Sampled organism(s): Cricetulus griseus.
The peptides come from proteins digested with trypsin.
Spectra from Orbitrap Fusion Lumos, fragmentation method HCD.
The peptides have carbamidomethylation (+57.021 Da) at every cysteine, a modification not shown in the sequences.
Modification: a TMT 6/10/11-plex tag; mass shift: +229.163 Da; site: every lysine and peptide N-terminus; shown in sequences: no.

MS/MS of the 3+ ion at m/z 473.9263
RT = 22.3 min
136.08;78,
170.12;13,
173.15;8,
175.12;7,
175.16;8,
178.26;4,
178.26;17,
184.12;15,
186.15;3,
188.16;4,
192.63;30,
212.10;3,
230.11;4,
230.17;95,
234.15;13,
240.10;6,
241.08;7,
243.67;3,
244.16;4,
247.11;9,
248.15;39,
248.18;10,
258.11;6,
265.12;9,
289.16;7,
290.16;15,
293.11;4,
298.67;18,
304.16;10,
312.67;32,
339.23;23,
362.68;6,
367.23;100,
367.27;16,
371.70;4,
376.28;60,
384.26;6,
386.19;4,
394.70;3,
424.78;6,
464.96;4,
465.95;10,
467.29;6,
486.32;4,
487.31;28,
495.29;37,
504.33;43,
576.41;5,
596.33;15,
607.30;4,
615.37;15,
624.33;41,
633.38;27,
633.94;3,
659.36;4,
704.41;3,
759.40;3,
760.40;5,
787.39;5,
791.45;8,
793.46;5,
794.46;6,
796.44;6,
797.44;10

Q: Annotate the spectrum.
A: 136.08 immonium Y | 184.12 b1²⁺ | 230.11 int(QE-CO) | 230.17 intact tag | 240.10 int(QE-H2O) | 244.16 y2-NH3²⁺ | 248.15 b2²⁺ | 258.11 int(QE) | 265.12 int(EY-CO) | 293.11 int(EY) | 304.16 b3-NH3²⁺ | 312.67 b3²⁺ | 339.23 a1 | 367.23 b1 | 376.28 y1 | 467.29 a2 | 486.32 y2-H2O | 487.31 y2-NH3 | 495.29 b2 | 504.33 y2 | 596.33 a3 | 607.30 b3-NH3 | 615.37 y3-H2O | 624.33 b3 | 633.38 y3 | 759.40 a4 | 787.39 b4 | 796.44 y4

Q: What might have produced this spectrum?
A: HQEYEQK
Conf.: 99%

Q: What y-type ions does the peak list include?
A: y1, y2, y3 and y4.

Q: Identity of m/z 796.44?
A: m/z 796.44 represents y4, namely the last 4 residues (YEQK), charge 1+.

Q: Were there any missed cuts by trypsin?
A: No missed sites.

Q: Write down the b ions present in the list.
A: b1, b2, b3 and b4.